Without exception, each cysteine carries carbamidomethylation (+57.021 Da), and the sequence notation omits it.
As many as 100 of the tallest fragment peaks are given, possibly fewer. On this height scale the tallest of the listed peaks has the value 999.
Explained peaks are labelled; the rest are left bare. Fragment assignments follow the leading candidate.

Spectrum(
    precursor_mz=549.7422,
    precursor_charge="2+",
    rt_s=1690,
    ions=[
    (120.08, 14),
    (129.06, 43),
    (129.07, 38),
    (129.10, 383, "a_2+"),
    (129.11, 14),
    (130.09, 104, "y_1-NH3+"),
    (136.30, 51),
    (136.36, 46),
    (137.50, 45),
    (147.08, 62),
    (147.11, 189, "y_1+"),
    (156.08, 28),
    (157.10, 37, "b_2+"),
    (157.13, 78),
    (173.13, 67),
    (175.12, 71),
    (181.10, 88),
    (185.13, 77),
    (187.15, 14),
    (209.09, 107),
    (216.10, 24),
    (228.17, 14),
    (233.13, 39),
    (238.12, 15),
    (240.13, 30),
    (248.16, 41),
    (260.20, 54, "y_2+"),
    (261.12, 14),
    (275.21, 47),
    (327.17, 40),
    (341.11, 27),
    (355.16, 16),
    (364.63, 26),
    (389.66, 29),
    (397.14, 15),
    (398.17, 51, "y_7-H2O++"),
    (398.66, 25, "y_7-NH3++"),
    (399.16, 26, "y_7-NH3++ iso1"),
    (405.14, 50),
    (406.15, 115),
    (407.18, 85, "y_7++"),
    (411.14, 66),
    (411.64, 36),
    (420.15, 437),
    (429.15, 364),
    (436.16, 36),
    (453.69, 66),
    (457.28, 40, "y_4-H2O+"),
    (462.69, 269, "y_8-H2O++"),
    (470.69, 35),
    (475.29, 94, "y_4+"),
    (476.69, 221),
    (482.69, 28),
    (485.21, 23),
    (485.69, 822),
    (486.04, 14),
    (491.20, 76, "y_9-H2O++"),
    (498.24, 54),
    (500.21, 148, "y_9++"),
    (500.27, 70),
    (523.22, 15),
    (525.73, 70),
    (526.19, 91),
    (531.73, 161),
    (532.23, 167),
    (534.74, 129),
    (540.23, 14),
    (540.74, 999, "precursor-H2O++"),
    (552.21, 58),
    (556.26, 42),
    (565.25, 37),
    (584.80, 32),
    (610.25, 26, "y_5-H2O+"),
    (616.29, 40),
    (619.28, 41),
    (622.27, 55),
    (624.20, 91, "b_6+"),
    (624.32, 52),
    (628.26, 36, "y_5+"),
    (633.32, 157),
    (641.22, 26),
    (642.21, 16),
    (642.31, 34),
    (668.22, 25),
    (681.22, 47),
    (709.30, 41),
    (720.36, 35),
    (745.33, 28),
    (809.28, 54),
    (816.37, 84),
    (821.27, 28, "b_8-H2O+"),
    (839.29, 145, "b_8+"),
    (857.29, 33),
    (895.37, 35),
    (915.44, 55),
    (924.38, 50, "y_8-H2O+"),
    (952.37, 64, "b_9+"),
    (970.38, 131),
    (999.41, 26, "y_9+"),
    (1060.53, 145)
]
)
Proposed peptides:
1. VGENADSQIK and a calcium ion in place of two protons (+37.947 Da), position not fixed by the fragments, fairly high, 90%

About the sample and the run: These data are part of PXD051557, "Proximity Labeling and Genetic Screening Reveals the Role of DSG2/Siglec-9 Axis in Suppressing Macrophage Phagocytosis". In terms of species, the sample is from Homo sapiens. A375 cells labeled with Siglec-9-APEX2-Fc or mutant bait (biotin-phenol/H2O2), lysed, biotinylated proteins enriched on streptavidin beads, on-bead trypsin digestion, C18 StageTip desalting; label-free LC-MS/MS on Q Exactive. Sample details: strain: A375 melanoma cell line; material: cells; extract: streptavidin enrichment of biotinylated proteins. Proteolysis: trypsin. Measured on Q Exactive (HCD).